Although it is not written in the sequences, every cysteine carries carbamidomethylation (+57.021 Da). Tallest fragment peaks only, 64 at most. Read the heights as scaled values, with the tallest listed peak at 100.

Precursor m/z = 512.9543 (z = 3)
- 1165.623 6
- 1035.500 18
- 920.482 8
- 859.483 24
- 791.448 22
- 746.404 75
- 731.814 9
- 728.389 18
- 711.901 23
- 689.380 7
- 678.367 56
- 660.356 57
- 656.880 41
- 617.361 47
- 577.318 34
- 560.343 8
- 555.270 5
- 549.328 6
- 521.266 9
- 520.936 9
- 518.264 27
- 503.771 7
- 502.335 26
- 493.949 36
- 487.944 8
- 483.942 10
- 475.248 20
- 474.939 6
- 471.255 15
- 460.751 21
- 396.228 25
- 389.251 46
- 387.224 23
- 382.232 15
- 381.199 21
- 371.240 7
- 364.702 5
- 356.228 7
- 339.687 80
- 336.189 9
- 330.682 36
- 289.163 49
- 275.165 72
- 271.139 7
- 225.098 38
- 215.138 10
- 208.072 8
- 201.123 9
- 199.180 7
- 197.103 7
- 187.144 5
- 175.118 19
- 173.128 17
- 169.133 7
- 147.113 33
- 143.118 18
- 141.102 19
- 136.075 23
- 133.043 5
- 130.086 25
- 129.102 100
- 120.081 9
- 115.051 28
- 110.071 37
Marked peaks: 129.10 is y1-H2O, 339.69 is b6++, 746.40 is y5, 660.36 is b6-H2O, 678.37 is b6, 289.16 is b5++, 617.36 is y4, 389.25 is y2, 656.88 is y10++, 225.10 is b2, 110.07 is immonium H, 330.68 is b6-H2O++, 577.32 is b5, 147.11 is y1, 518.26 is b9++, 502.34 is y3, 130.09 is y1-NH3, 396.23 is b7++, 859.48 is y6, 387.22 is b7-H2O++, 791.45 is b7, 381.20 is b3, 460.75 is b8++, 728.39 is y5-H2O, 173.13 is internal VT-CO, 471.26 is internal DLK[GG], 483.94 is y11+++, 215.14 is internal TL, 201.12 is internal VT, 920.48 is b8, 356.23 is internal LK[GG], 197.10 is a2, 371.24 is y2-H2O, 549.33 is a5, 187.14 is internal TL-CO, 364.70 is y5-H2O++
Ranking:
1. SHRPVTLEDLK[GG]K	almost certain
Calculated monoisotopic mass: 1535.8420 Da; Measured neutral mass: 1535.841 Da; Stretches of unproven order: P4-V5

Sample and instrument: Material from Mus musculus was analysed. The sample: material: macrophages; treatment: interleukin-4; extract: K-ε-GG ubiquitin remnant peptide enrichment. Proteins were cut into peptides with trypsin. How were the spectra acquired? On Q Exactive, using HCD.